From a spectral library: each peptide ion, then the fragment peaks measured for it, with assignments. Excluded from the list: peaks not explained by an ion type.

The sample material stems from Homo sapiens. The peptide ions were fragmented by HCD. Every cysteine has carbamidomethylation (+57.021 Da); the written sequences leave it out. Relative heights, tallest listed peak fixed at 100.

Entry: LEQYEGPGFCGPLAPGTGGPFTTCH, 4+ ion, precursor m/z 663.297
101.071 14 Imm-Q
102.055 8 Imm-E
110.071 10 Imm-H
120.081 100 Imm-F
127.086 11 int(GP-CO)
133.043 17 Imm-C(cam)
136.076 53 Imm-Y
155.081 24 int(GP)
156.076 25 y1
169.096 7 int(AP)
183.149 18 int(PL-CO)
211.144 13 int(PL)
215.138 20 a2
216.097 20 int(GTG)
226.118 11 int(APG)
243.133 14 b2
256.128 9 int(PGT)
268.166 14 int(GPL)
282.180 8 int(PLA)
316.106 11 y2
339.202 19 int(GPLA)
371.190 12 b3
372.658 8 y6-H2O^2
381.665 33 y6^2
417.154 13 y3
518.203 22 y4
557.241 21 y11-H2O^2
566.244 34 y11^2
665.266 10 y5
720.314 9 b6
762.325 22 y6
819.334 8 y7
857.376 6 b8-NH3
874.388 8 b8
876.362 12 y8
1113.462 12 y11-H2O
1131.494 23 y11
Probability correct: 99%

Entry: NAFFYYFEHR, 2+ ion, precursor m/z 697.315
110.071 8 Imm-H
120.081 100 Imm-F
136.075 19 Imm-Y
157.108 2 y1-H2O
158.092 40 a2
169.060 4 b2-NH3
175.118 29 y1
186.087 26 b2
191.117 3 int(AF-CO)
219.112 4 int(AF)
267.148 22 int(FF-CO)
283.143 10 int(FY-CO)
294.167 5 y2-H2O
295.144 13 int(FF)
311.138 5 int(FY)
312.177 41 y2
315.144 17 b3-H2O
316.127 19 b3-NH3
333.154 64 b3
366.181 1 int(AFF)
376.175 2 y5^2
423.207 2 y3-H2O
424.196 1 y3-NH3
441.220 8 y3
457.709 3 y6^2
458.206 3 int(FFY)
571.264 1 y4-NH3
588.287 34 y4
734.330 4 y5-NH3
751.350 57 y5
914.412 67 y6
1043.472 2 y7-H2O
1061.481 64 y7
1208.551 18 y8
Probability correct: 99%

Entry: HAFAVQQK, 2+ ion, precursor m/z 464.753
101.071 18 Imm-Q
110.071 100 Imm-H
120.080 19 Imm-F
129.102 37 y1-H2O
130.086 16 y1-NH3
143.118 5 int(AV-CO)
147.112 31 y1
171.112 12 int(AV)
181.108 41 a2
191.117 2 int(AF-CO)
209.102 62 b2
219.112 10 int(AF)
228.133 6 int(VQ)
257.124 5 int(QQ)
257.160 8 y2-H2O
258.143 16 y2-NH3
275.170 11 y2
290.148 8 int(AFA)
318.180 2 int(FAV)
338.161 14 b3-H2O
356.168 9 b3
385.218 11 y3-H2O
386.200 13 y3-NH3
389.217 2 int(AFAV)
403.228 5 y3
427.207 21 b4
446.238 2 int(FAVQ)
498.281 5 a5
502.295 6 y4
526.275 20 b5
573.334 7 y5
654.333 6 b6
703.378 2 y6-NH3
720.403 14 y6
774.416 2 y7-NH3
791.439 11 y7
Probability correct: 99%